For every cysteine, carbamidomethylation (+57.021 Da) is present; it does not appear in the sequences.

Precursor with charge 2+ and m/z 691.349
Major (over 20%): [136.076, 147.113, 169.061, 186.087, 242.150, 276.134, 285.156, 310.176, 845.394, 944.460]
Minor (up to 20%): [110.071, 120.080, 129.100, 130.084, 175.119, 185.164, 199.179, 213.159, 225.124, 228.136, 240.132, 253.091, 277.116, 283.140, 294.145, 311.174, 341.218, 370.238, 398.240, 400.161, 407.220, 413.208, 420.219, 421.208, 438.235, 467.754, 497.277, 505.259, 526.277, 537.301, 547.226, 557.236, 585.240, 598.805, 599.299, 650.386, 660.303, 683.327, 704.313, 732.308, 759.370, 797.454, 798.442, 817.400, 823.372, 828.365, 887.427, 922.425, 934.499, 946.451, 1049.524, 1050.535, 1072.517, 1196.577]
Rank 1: GQFDHFLVQYK (99%)
Elemental formula: C66H92N16O17 | Monoisotopic mass: 1380.6826 Da | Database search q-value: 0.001 | Observed mass: 1380.683 Da
Peak annotations: 147.113: y_1; 310.176: y_2; 438.235: y_3; 537.301: y_4; 650.386: y_5; 797.454: y_6; 598.805: y_9(2+); 186.087: b_2; 585.240: b_5; 732.308: b_6; 845.394: b_7; 944.460: b_8; 1072.517: b_9; 130.084: y_1-NH3; 421.208: y_3-NH3; 169.061: b_2-NH3; 828.365: b_7-NH3; 704.313: a_6; 817.400: a_7; 185.164: internal LV-CO; 213.159: internal LV; 228.136: internal VQ; 253.091: internal DH; 276.134: internal QF; 341.218: internal LVQ; 400.161: internal FDH; 547.226: internal FDHF; 110.071: immonium H; 120.080: immonium F; 136.076: immonium Y

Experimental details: The material is from Bos taurus. Recorded for this sample: strain: Holstein; material: rumen epithelium. Proteins were proteolysed with trypsin. Fragmentation: HCD; instrument: Q Exactive HF.